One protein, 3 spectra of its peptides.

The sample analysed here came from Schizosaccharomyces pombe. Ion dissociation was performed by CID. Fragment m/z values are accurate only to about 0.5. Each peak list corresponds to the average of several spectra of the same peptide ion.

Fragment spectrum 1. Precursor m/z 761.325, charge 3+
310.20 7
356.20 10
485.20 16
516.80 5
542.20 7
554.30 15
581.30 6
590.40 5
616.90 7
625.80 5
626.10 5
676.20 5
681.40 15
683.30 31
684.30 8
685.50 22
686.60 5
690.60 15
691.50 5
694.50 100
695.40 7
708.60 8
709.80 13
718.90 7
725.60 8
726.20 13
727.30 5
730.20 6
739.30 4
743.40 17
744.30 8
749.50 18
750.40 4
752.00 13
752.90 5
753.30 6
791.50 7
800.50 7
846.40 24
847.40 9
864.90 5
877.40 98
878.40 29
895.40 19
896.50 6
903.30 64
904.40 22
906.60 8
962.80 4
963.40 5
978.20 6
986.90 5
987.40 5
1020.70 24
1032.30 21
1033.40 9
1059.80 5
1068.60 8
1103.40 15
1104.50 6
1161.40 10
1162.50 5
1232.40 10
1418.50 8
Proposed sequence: EIDIHTGEPEEEGYEDEYK - 0.99
Ions assigned:
310.20  y2
554.30  y4
683.30  y5
846.40  y6
903.30  y7
1032.30  y8
516.80  y8 2+
1161.40  y9
581.30  y9 2+
694.50  y11 2+
906.60  y15 2+
1020.70  y17 2+
895.40  b8
625.80  b11 2+
690.60  b12 2+
718.90  b13 2+
800.50  b14 2+
864.90  b15 2+
986.90  b17 2+
685.50  y11-H2O 2+
590.40  b5-H2O
877.40  b8-H2O
1103.40  b10-H2O
616.90  b11-H2O 2+
709.80  b13-H2O 2+
791.50  b14-H2O 2+
681.40  b12-H2O 2+ or a6
684.30  y5 isotope
847.40  y6 isotope
878.40  b8-H2O isotope
896.50  b8 isotope
904.40  y7 isotope
1033.40  y8 isotope
1104.50  b10-H2O isotope
1162.50  y9 isotope

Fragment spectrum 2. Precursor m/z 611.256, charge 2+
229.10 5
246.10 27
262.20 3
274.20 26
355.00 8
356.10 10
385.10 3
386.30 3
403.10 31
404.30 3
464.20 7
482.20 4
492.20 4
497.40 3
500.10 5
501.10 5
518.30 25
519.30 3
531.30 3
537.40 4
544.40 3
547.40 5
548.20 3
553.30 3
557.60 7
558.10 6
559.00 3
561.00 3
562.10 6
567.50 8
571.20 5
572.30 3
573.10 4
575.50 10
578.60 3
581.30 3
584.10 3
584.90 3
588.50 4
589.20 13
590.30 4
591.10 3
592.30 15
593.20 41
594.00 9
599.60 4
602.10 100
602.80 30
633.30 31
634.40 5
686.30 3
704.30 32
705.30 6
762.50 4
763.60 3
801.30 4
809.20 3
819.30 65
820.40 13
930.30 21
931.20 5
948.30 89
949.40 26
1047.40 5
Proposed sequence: C(cam)LEDADDEVR - 0.99
Ions assigned:
518.30  y4
633.30  y5
704.30  y6
819.30  y7
531.30  y9 2+
589.20  b5
1047.40  b9
571.20  b5-H2O
930.30  b8-H2O
246.10  a2
274.20  y2 or b2
403.10  b3 or y3
948.30  y8 or b8
602.10  precursor-H2O 2+
519.30  y4 isotope
590.30  b5 isotope
634.40  y5 isotope
705.30  y6 isotope
820.40  y7 isotope
931.20  b8-H2O isotope

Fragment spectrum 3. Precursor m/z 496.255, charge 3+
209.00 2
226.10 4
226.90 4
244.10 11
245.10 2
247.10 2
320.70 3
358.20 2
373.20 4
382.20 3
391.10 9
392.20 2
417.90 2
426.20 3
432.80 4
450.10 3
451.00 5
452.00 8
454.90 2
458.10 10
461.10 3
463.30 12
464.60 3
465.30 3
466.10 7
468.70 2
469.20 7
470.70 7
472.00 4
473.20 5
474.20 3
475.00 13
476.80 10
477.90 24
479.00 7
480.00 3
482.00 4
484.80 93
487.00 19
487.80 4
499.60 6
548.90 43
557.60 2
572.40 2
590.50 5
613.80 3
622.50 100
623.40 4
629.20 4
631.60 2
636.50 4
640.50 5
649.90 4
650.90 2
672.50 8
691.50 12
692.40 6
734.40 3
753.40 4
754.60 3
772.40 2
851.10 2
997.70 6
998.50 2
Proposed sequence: DQM(ox)VPFLHGWLK - 0.99
Ions assigned:
640.50  y5
753.40  y6
451.00  y7 2+
997.70  y8
548.90  y9 2+
622.50  y10 2+
458.10  y11 3+
244.10  b2
391.10  b3
734.40  b6
226.10  b2-H2O
373.20  b3-H2O
473.20  b4-NH3
392.20  b3 isotope

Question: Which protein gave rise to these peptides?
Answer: Probable coatomer subunit gamma (sec21, P87140).

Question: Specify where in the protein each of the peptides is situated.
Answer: DQMVPFLHGWLK (269-280), CLEDADDEVR (538-547), EIDIHTGEPEEEGYEDEYK (765-783).

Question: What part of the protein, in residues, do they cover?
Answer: The coverage comes to 41 of 905 residues, or 5%.